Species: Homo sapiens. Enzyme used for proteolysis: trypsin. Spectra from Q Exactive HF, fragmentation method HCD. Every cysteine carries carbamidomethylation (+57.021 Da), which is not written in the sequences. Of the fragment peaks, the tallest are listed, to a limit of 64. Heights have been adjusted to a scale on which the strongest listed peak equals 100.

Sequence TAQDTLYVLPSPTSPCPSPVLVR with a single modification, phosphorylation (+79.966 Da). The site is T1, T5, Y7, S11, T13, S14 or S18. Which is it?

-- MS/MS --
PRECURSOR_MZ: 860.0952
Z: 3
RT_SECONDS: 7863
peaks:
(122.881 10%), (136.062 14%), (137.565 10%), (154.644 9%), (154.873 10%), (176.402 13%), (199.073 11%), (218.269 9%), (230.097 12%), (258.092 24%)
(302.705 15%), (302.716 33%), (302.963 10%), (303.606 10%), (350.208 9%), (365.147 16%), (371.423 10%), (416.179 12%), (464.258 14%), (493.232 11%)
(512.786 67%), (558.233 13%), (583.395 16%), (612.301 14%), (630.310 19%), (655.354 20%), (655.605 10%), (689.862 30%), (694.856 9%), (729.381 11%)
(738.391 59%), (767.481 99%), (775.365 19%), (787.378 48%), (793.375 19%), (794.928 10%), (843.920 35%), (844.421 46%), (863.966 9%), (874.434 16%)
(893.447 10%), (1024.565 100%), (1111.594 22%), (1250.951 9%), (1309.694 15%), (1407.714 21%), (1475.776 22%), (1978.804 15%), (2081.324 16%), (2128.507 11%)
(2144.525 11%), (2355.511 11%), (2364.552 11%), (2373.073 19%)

S11 carries the modification: TAQDTLYVLPS[+79.9663]PTSPCPSPVLVR. y12++ at 655.354 and y12+ at 1309.694 can be matched with the modification on S11, but not with it on T13. Compatible with y12++ at 655.354, y10+ at 1111.594 and y12+ at 1309.694: S11. Not compatible: S14. y14++ at 787.378, b7+ at 793.375 and y15++ at 843.920: consistent with S11, not with Y7.

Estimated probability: 99%
Peak identities:
583.395  y5+
767.481  y7+ +PS
464.258  y8++ +C
1024.565  y9+ +P
512.786  y9++
1111.594  y10+ +S
1309.694  y12+ +PT
655.354  y12++
787.378  y14++ +PS[+79.9663]
843.920  y15++ +L
893.447  y16++ +V
416.179  b4+
630.310  b6+ +TL
793.375  b7+ +Y
689.862  y13-H3PO4++
1475.776  y14-H3PO4+
738.391  y14-H3PO4++
794.928  y15-H3PO4++
612.301  b6-H2O+
775.365  b7-H2O+
874.434  b8-H2O+
230.097  PC-CO internal
258.092  PC internal
493.232  DTLY internal
844.421  y15++ 13C